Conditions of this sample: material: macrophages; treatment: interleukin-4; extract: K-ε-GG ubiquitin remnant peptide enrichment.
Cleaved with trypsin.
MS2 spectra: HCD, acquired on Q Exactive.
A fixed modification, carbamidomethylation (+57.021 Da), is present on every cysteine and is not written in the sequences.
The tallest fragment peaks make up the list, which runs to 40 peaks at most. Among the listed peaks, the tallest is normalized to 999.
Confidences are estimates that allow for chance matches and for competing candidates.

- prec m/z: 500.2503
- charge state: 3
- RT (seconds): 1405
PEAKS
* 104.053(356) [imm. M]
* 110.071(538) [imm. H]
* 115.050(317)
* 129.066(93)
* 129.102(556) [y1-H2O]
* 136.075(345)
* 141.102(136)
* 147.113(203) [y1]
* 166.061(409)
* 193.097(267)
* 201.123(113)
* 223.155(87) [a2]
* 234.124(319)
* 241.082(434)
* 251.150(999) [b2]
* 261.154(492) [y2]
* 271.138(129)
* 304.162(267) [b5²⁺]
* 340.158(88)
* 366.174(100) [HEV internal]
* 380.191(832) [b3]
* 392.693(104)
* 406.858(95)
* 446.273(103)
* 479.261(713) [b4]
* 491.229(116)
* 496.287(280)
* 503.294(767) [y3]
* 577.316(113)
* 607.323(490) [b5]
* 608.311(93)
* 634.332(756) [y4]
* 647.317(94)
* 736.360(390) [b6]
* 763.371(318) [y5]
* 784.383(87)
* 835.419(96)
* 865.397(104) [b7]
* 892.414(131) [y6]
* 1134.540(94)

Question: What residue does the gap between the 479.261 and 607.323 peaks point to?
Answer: The spacing of 128.062 matches glutamine (Q), whose residue mass is 128.059.

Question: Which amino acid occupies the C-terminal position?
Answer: Lysine [K].

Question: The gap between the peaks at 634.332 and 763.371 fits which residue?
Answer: A residue mass of 129.043, that of glutamate (E), matches the observed gap of 129.039.

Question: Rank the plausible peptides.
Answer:
- IHEVQEEMK[GG]NK: firm

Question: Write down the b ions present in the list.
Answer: b2, b3, b4, b5, b6 and b7.

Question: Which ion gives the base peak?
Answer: m/z 251.150 is b2: the first 2 residues (IH), charge 1+.